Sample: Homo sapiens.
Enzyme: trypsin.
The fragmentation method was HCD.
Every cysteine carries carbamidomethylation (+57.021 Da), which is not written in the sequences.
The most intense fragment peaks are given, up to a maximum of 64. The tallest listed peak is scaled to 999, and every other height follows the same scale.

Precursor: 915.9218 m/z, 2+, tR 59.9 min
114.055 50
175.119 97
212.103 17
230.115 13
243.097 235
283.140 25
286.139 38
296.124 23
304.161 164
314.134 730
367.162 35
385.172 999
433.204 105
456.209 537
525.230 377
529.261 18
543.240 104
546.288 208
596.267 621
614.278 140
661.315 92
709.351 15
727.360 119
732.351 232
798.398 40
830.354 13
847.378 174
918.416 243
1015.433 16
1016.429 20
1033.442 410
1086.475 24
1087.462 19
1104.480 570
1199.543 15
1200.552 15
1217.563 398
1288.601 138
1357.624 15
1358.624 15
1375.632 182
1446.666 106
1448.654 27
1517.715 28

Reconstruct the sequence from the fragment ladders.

A neutral mass of 1829.829 Da follows from the precursor at m/z 915.9218 with charge 2+.

With water plus a proton (19.018) as the starting point, the y ladder from the C-terminus reads:
y1 175.119: +156.101 = R
y2 304.161: +129.042 = E
y3 433.204: +129.043 = E
y4 546.288: +113.084 = L/I
y5 661.315: +115.027 = D
y6 732.351: +71.036 = A
y7 847.378: +115.027 = D
y8 918.416: +71.038 = A
y9 1033.442: +115.026 = D
y10 1104.480: +71.038 = A
y11 1217.563: +113.083 = L/I
y12 1288.601: +71.038 = A
y13 1375.632: +87.031 = S
y14 1446.666: +71.034 = A
y15 1517.715: +71.049 = A
MH+ - last y ion: 313.12 = a gap that this step does not resolve

b series, read from the N-terminus, beginning at a proton (1.007):
b1 114.055: +113.048 = A with the terminal +42.01
b2 243.097: +129.042 = E
b3 314.134: +71.037 = A
b4 385.172: +71.038 = A
b5 456.209: +71.037 = A
b6 543.240: +87.031 = S
b7 614.278: +71.038 = A
b8 727.360: +113.082 = L/I
b9 798.398: +71.038 = A

The matching peptide is (+42.01)-AEAAASALADADADLEER; 1829.828 Da is its calculated mass. The mass differences alone cannot distinguish L from I.

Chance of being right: 0.99
Fragment ions:
175.119 y1
304.161 y2
433.204 y3
546.288 y4
661.315 y5
732.351 y6
847.378 y7
918.416 y8
1033.442 y9
1104.480 y10
1217.563 y11
1288.601 y12
1375.632 y13
1446.666 y14
1517.715 y15
114.055 b1
243.097 b2
314.134 b3
385.172 b4
456.209 b5
543.240 b6
614.278 b7
727.360 b8
798.398 b9
529.261 y4-NH3
830.354 y7-NH3
1015.433 y9-H2O
1086.475 y10-H2O
1087.462 y10-NH3
1199.543 y11-H2O
1357.624 y13-H2O
296.124 b3-H2O
367.162 b4-H2O
525.230 b6-H2O
596.267 b7-H2O
709.351 b8-H2O
286.139 a3
212.103 internal-AAS-H2O
230.115 internal-AAS
1016.429 y9-H2O isotope
1200.552 y11-H2O isotope
1358.624 y13-H2O isotope